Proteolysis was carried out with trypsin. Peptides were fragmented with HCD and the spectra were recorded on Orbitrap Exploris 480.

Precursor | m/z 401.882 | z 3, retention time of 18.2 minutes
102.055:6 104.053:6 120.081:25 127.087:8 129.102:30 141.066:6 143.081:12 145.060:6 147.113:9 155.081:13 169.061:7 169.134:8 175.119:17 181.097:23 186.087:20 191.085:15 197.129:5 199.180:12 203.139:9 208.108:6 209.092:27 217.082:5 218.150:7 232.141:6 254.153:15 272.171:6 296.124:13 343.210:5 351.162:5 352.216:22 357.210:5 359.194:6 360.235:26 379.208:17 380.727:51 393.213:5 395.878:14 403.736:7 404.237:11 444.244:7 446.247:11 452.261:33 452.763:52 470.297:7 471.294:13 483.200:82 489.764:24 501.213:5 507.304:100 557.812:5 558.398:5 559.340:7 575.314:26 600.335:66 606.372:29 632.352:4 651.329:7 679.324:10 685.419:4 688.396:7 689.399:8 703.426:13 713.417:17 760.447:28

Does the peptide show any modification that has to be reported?
No, none to report.

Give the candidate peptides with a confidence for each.
QPSMGPVFGRK
Probability: 99%
Alternatives: none

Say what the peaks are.
507.304: y4 | 483.200: b5-H2O | 380.727: y7^2 | 129.102: y1-H2O | 606.372: y5 | 760.447: y7 | 209.092: b2-NH3 | 360.235: y3 | 120.081: F immonium | 489.764: y9^2 | 352.216: y6^2 | 254.153: y4^2 | 395.878: precursor-H2O^3 | 155.081: int(GP) | 296.124: b3-NH3 | 703.426: y6 | 446.247: y8^2 | 679.324: b7-H2O | 147.113: y1 | 169.134: int(PV-CO) | 127.087: int(GP-CO) | 208.108: b2-H2O | 359.194: y10^3 | 104.053: M immonium | 197.129: int(PV) | 501.213: b5 | 343.210: y3-NH3